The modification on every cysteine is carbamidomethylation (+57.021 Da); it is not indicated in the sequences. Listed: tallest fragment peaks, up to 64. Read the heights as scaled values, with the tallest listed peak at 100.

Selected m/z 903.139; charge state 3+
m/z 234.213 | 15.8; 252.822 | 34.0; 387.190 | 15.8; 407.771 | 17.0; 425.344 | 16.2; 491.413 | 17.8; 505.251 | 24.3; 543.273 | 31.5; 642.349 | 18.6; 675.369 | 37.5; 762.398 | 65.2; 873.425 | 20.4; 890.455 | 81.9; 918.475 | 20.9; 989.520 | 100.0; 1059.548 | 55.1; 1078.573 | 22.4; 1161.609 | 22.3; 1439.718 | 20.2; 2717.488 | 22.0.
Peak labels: 675.369 y6+ | 762.398 y7+ +S | 890.455 y8+ +Q | 989.520 y9+ +V | 1161.609 y11+ +TA | 543.273 b6+ | 642.349 b7+ +V | 873.425 y8-NH3+ | 387.190 int. ADSL
Best hit: VGADSLVYLSLEGLETAVQSGIQETK
How sure: fairly confident, 90%
Modifications: none
Formula: C118H195N29O43
Calculated mass: 2706.3964 Da
Share of listed intensity explained: 60%
Backbone bonds with an ion: 7 of 25
Protein's organism: Nematostella vectensis
Measured neutral mass: 2706.395 Da

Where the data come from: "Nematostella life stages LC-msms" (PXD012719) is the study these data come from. The biological material was derived from Nematostella vectensis. The proteins were cleaved with trypsin. The peptides were measured on Q Exactive. The peak lists were processed by MaxQuant, which moves fragments of known charge to their 1+ m/z.